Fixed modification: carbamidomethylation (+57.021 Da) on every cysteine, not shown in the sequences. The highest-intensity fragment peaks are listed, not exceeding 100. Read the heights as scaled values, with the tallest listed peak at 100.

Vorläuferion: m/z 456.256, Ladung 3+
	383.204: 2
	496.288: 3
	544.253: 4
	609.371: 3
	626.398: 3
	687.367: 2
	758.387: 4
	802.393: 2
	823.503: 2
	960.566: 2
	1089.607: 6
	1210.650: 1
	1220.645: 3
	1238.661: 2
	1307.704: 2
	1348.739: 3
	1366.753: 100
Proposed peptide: RPEILK[hydroxyisobutyryl]HEMK - 0.90
Modifications: hydroxyisobutyrylation on K6; Molecular formula: C60H103N17O17S; Share of listed intensity explained: 91%; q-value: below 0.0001; Observed mass: 1365.746 Da
Ions assigned: 544.253 (y4), 758.387 (y5), 1210.650 (y9), 383.204 (b3), 496.288 (b4), 609.371 (b5), 823.503 (b6), 960.566 (b7), 1089.607 (b8), 1220.645 (b9), 1366.753 (parent)

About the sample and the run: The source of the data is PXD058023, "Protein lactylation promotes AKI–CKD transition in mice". The sample was sourced from Mus musculus. Conditions of this sample: material: kidney. For digestion, trypsin was used. MS instrument: timsTOF Pro. Peaks come from MaxQuant's processed lists, in which most multiply charged fragments are given as 1+.